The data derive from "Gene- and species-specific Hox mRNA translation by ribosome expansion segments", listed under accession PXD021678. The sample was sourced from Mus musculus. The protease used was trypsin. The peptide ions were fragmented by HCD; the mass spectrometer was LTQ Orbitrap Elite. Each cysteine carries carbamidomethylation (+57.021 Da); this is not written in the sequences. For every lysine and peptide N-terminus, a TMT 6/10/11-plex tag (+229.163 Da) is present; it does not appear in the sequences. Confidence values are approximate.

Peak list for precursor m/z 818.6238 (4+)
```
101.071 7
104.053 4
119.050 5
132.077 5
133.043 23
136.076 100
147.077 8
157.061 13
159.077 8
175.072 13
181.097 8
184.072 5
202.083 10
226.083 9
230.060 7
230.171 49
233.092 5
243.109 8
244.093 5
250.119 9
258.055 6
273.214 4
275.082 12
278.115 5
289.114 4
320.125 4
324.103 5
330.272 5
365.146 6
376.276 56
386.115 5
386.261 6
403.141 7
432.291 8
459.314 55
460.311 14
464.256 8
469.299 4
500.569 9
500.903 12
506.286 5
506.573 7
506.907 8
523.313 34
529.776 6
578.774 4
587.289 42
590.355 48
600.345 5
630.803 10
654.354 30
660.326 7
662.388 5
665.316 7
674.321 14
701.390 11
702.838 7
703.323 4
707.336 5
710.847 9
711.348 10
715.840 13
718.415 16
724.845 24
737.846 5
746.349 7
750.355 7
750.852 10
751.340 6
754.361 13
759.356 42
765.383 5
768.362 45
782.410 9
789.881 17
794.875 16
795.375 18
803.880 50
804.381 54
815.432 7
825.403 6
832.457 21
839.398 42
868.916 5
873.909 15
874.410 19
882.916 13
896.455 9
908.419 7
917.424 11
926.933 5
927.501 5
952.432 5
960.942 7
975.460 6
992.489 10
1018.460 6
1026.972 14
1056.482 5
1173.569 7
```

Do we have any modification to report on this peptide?
Yes, it bears oxidation on M23.

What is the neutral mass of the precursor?
Neutral mass = 4 × (m/z − 1.00728) = 3270.466 Da.

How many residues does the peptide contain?
Peptide length = 24 residues.

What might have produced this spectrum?
1. FERQHMDSSTSAASSSNYCNQMM(+15.99)K, 98%

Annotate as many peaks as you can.
imm(Q) (101.071), imm(M) (104.053), imm(C(cam)) (133.043), imm(Y) (136.076), int(SS-CO) (147.077), int(SS-H2O) (157.061), int(SA) (159.077), int(SS) (175.072), int(SN-H2O) (184.072), int(SN) (202.083), intact tag (230.171), int(NQ) (243.109), int(NY-CO) (250.119), int(CN) (275.082), int(NY) (278.115), int(SSN) (289.114), int(YC) (324.103), int(SNY) (365.146), y_1 (376.276), int(CNQ) (403.141), y_2-CH4SO (459.314), b_5^2 (464.256), b_2 (506.286), y_2 (523.313), b_6^2 (529.776), b_7-NH3^2 (578.774), b_7^2 (587.289), y_3-CH4SO (590.355), b_8^2 (630.803), y_3 (654.354), b_3 (662.388), b_9-H2O^2 (665.316), b_9^2 (674.321), b_10-H2O^2 (715.840), y_4-CH4SO (718.415), b_10^2 (724.845), b_11-H2O^2 (759.356), y_4-NH3 (765.383), b_11^2 (768.362), y_4 (782.410), b_12-H2O^2 (794.875), b_12-H2O^2+i (795.375), b_12^2 (803.880), b_12^2+i (804.381), y_5-CH4SO (832.457), b_13^2 (839.398), b_14-H2O^2 (873.909), b_14-H2O^2+i (874.410), b_14^2 (882.916), y_5 (896.455), b_15-H2O^2 (917.424), b_5 (927.501), b_16-H2O^2 (960.942), y_6-CH4SO (992.489), b_17-NH3^2 (1018.460), b_17^2 (1026.972), y_6 (1056.482), b_7 (1173.569)

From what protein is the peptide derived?
Ribonuclease pancreatic (RNASE1, P61823, Bos taurus), residues 34 to 57.